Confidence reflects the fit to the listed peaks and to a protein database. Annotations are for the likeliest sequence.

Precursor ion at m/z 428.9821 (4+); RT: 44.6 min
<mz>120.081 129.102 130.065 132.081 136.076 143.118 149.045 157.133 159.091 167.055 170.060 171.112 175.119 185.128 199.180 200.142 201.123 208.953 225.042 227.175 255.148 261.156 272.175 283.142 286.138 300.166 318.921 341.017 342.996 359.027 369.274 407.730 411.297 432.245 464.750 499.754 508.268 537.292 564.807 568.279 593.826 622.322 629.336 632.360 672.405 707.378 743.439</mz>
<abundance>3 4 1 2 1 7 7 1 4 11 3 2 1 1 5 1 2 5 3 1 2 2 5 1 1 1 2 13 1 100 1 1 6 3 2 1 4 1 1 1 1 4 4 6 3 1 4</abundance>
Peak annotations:
ion	m/z
y2	261.156
y5	629.336
y7++	407.730
y8++	464.750
y9++	508.268
y10++	564.807
y11++	622.322
y13++	707.378
b2	300.166
y1-H2O	129.102
y9-NH3++	499.754
a2	272.175
Imm-W	159.091
Shortlist: {"WIGLDLSNGKPRDNK": "high"}
Modifications: none
Error: -0.7 ppm
Bond coverage: 8 of 14
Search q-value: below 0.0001
Protein's organism: Homo sapiens
Measured neutral mass: 1711.899 Da
Order not shown by the fragments: W1-I2, G3-L4, G9-K10, P11-D13, N14-K15

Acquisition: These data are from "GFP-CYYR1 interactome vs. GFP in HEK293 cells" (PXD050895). Species of origin: Homo sapiens. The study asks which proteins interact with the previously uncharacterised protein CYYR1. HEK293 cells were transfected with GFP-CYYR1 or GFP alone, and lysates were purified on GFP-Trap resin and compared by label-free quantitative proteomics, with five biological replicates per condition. Cleaved with trypsin. The peptide ions were fragmented by HCD; the mass spectrometer was Q Exactive HF-X.